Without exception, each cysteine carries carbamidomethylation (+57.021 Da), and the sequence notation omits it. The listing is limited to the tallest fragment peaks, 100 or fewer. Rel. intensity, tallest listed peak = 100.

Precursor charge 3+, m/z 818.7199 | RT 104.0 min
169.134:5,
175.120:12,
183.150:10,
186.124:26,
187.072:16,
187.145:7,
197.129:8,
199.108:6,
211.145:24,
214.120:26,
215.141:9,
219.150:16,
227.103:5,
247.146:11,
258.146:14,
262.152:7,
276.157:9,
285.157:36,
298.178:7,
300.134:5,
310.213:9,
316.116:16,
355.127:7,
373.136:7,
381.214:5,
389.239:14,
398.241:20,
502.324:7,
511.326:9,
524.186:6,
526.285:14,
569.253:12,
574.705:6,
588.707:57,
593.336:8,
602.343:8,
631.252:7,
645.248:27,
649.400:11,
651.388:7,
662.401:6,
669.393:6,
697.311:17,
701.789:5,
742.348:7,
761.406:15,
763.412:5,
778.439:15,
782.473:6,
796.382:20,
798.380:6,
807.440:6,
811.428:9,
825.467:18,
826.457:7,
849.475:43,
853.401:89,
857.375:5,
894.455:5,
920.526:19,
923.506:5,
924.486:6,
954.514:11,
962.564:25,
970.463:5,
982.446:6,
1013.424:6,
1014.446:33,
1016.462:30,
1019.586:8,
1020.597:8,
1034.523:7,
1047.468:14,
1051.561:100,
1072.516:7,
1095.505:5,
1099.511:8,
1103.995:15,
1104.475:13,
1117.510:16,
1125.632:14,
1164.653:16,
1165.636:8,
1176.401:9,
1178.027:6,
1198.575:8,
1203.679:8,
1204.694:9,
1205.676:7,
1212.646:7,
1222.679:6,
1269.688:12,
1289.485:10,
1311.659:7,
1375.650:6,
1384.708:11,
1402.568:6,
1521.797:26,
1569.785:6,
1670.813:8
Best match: VFIMDS(+79.97)CDELIPEYLNFIR
ID confidence: 85%
Competing matches: something else (confidence 15%)
Mods: phosphorylation on S6
Cleavages seen: 10 of 18
Source protein: Heat shock protein HSP 90-beta (HSP90AB1, P08238)
Organism: Homo sapiens
Observed mass: 2453.138 Da
Fragment annotation: 175.120 -> y1 | 219.150 -> a2 | 247.146 -> b2 | 526.285 -> y8^2+ | 662.401 -> y5 | 761.406 -> y12^2+ | 825.467 -> y6 | 954.514 -> y7 | 982.446 -> y15^2+ | 1034.523 -> y8-NH3 | 1051.561 -> y8 | 1095.505 -> y17-H2O^2+ | 1164.653 -> y9 | 1178.027 -> y18^2+ | 1521.797 -> y12

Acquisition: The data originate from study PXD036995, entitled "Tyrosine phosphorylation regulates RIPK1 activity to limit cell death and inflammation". Organism(s): Homo sapiens. Sample details: strain: HEK293T; material: cells; genotype: overexpression of Flag-tagged human RIPK1; treatment: anti-Flag pull-down of Flag-RIPK1; extract: anti-Flag immunoprecipitate, in-gel tryptic digest. Digestion was done with trypsin. MS2 spectra: HCD, acquired on Orbitrap Fusion.